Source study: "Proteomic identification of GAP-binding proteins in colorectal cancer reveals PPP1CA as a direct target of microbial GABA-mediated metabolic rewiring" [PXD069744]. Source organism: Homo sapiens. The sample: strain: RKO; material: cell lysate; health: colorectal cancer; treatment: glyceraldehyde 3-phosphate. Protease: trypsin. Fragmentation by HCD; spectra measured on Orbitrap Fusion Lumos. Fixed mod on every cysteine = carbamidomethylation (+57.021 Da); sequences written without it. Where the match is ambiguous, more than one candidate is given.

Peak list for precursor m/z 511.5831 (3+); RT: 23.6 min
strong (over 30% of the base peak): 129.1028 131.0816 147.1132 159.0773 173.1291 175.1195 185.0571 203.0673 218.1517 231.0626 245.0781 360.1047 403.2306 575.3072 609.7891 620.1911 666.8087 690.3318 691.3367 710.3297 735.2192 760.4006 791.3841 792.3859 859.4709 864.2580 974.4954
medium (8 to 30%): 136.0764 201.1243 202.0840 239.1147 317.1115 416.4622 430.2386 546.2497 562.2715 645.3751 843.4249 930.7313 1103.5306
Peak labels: 760.4006: y_6, 974.4954: y_8, 175.1195: y_1, 403.2306: y_3, 710.3297: y_12^2+, 859.4709: y_7, 609.7891: y_10^2+, 173.1291: a_2, 360.1047: internal DED, 666.8087: y_11^2+, 1103.5306: y_9, 645.3751: y_5, 317.1115: internal SND, 201.1243: b_2, 430.2386: y_7^2+
Candidates, best first:
1. ISNDEDVDNKVER	very strong, 99%
PTMs: none
Formula: C61H101N19O27
Theoretical neutral mass: 1531.7114 Da
Intensity explained: 34%
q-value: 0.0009
Taxon: Homo sapiens
Peptide ends: one end was not made by the enzyme
Residues whose order the peaks leave open: N9-K10, V11-E12